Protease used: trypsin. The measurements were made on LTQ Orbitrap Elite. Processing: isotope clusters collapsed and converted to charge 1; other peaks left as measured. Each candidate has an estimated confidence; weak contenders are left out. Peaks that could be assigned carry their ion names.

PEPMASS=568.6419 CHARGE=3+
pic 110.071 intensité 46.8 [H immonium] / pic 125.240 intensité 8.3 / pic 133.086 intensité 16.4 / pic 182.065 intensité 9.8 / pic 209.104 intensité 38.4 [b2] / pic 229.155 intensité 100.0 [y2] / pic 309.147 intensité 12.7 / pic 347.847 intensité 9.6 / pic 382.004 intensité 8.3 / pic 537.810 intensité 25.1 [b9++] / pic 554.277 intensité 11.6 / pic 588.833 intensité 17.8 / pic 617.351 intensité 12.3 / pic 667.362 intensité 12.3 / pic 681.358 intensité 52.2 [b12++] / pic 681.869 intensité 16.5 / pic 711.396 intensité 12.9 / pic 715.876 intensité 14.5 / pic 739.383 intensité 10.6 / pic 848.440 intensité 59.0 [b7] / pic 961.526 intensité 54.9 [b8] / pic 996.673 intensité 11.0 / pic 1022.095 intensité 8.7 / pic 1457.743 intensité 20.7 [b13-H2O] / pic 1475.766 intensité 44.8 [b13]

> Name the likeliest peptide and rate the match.
HAFEIIHLLTGENPL, probability 0.99

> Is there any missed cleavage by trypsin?
The peptide contains none.

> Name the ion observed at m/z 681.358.
That peak, m/z 681.358, is b12++: the first 12 residues (HAFEIIHLLTGE), charge 2+.